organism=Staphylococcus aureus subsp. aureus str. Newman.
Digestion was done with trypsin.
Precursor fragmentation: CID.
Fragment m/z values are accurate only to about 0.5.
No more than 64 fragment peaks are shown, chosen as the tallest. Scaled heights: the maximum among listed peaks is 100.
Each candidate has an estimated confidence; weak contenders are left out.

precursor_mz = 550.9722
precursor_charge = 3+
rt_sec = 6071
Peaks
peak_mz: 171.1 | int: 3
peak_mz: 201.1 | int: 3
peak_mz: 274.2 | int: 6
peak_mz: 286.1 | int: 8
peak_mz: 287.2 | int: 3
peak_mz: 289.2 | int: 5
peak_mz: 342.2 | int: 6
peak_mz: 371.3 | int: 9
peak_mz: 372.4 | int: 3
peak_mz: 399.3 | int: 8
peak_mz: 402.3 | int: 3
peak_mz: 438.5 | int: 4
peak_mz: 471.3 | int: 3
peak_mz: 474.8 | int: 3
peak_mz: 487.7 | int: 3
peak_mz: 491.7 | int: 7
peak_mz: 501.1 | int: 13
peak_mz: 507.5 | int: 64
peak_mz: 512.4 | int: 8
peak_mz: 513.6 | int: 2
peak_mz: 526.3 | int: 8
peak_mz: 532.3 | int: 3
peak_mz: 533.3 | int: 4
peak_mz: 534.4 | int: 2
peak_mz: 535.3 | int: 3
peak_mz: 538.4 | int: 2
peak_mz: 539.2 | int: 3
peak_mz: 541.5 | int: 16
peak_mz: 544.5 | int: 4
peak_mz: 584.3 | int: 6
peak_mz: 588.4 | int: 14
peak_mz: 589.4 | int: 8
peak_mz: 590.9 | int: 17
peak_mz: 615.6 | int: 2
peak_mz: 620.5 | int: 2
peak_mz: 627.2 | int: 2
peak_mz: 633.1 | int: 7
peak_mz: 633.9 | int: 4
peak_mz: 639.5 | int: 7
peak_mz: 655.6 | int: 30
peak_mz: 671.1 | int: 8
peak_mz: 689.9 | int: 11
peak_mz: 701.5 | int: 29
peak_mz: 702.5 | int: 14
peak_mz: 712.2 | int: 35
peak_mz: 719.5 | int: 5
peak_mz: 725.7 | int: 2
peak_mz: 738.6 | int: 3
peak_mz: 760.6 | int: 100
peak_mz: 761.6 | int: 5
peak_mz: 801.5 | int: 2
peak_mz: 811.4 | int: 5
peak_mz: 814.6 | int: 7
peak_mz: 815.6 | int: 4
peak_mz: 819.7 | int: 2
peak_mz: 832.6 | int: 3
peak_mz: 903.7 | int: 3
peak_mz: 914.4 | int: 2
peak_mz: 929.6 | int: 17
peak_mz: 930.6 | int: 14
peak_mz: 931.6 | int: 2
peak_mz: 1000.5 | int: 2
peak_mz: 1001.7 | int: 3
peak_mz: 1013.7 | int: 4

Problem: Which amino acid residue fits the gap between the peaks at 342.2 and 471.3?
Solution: Observed difference: 129.1. Matching residue: glutamate (E). Residue mass: 129.0.

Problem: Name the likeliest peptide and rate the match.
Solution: MPIEVVYGFAQLKR
Confidence: very high

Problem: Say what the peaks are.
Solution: y4 (544.5), y8^2 (491.7), y9^2 (541.5), y10^2 (590.9), y11^2 (655.6), y12^2 (712.2), y13^2 (760.6), y13^3 (507.5), b3 (342.2), b4 (471.3), b7 (832.6), y3-17 (399.3), y4-18 (526.3), a2 (201.1), y2-17 or b5^2 (286.1)

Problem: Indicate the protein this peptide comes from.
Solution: Fumarate hydratase class II (fumC, P64172), residues 39 to 52.

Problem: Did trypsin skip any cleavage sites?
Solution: 1 in total, after K13.

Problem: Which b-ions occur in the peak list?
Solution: b3, b4 and b7.